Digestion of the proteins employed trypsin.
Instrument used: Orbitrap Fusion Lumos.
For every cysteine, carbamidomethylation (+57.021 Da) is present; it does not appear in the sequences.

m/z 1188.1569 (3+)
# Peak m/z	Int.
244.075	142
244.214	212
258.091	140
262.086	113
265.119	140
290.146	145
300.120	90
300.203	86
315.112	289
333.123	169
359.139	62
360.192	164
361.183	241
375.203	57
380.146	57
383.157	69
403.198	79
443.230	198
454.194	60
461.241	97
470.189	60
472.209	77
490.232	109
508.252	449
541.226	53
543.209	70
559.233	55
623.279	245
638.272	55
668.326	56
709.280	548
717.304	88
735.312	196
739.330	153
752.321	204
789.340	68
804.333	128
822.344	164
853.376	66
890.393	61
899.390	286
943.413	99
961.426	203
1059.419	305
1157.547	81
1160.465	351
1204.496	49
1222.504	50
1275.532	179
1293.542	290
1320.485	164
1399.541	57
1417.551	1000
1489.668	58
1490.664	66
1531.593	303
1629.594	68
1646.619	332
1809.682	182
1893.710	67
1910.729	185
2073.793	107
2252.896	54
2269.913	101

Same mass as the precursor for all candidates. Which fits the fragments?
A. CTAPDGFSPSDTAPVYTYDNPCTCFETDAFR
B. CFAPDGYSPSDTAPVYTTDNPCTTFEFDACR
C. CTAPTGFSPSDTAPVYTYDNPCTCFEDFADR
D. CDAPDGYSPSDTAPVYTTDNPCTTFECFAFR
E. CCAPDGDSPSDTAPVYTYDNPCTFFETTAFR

CTAPTGFSPSDTAPVYTYDNPCTCFEDFADR, choice C. Matched b and y ions stand at 3 for A, 0 for B, 23 for C, 0 for D and 1 for E.

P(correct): 0.99
Ions assigned: 1417.551 [y11], 709.280 [y11++], 508.252 [y4], 1160.465 [y9], 1646.619 [y13], 1059.419 [y8], 1531.593 [y12], 1293.542 [b13], 315.112 [b3-H2O], 899.390 [y7], 623.279 [y5], 361.183 [y3], 752.321 [y6], 735.312 [b7], 1910.729 [y15], 1809.682 [y14], 1275.532 [b13-H2O], 333.123 [b3], 360.192 [int. PVY], 822.344 [b8], 739.330 [int. PVYTYD], 290.146 [y2], 244.075 [b2-H2O], 265.119 [int. YT], 258.091 [int. PC], 804.333 [b8-H2O], 262.086 [b2], 490.232 [int. PTGFS], 2073.793 [y16], 2269.913 [y18], 461.241 [int. PVYT], 300.120 [int. PSD], 717.304 [b7-H2O], 403.198 [int. PTGF], 543.209 [int. YTYD], 1629.594 [y13-NH3], 1893.710 [y15-NH3], 1490.664 [b15 isotope], 359.139 [int. PCT], 1489.668 [b15], 1399.541 [y11-H2O], 380.146 [int. TYD], 2252.896 [y18-NH3], 1222.504 [b12], 1204.496 [b12-H2O]